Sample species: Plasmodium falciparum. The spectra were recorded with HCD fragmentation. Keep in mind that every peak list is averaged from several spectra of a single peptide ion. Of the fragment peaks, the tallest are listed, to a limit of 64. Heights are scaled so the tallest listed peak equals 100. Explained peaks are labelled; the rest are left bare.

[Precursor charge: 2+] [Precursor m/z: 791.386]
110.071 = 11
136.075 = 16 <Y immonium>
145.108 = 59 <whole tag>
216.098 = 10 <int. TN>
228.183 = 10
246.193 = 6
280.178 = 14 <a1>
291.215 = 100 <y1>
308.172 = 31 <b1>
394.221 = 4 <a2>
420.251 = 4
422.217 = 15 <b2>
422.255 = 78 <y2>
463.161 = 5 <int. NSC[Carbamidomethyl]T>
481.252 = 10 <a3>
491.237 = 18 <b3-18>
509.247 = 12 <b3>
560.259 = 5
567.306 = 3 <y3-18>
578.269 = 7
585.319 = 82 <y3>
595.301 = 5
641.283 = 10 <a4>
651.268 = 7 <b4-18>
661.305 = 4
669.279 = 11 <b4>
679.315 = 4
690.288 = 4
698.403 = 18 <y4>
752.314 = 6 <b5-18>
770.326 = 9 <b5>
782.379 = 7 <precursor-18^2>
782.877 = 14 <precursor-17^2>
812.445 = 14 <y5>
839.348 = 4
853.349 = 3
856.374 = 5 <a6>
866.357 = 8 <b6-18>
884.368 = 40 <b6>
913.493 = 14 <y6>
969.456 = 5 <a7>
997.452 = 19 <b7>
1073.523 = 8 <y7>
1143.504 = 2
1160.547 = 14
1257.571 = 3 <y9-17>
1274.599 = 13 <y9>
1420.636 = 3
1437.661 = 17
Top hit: [iTRAQ4plex]-YNSC[Carbamidomethyl]TNIYMK[iTRAQ4plex]
Reliability: 0.99
Formula: C63[13C]6H108N16[15N]2O20S2
Theoretical neutral mass: 1580.7571 Da
Backbone bonds with an ion: 9 of 9
From protein: Aminopeptidase N (M1AAP, O96935)
Organism: Plasmodium falciparum
Stretches of unproven order: none